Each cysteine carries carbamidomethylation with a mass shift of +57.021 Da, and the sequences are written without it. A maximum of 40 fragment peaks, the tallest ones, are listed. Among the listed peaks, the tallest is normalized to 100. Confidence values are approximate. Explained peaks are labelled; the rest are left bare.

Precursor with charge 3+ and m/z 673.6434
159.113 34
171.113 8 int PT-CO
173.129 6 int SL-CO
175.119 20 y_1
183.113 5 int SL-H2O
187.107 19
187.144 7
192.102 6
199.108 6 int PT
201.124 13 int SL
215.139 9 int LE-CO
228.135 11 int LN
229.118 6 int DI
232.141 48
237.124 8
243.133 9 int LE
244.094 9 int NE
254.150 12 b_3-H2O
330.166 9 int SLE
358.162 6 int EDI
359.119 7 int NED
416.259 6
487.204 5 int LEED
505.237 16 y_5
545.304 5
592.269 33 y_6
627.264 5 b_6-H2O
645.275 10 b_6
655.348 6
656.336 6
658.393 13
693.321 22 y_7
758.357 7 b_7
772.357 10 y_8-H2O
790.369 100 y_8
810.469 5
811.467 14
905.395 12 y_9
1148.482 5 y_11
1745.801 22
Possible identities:
  ASLEEDILNEDPTSGSADR [confident, 99%]
PTMs: none | Monoisotopic mass: 2017.9076 Da | Error: +0.4 ppm | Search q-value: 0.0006 | Neutral mass: 2017.908 Da

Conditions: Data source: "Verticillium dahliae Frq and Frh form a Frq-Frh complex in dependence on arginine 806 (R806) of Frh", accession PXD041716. Material from Verticillium dahliae JR2 was analysed. Experimental condition: strain: JR2; material: mycelium; medium: simulated xylem medium; time: 2 days; extract: GFP pull-down eluate. The peptides result from digestion with trypsin. The peptides were measured on Q Exactive HF. Where isotope peaks gave a fragment's charge, it was converted to its singly charged m/z.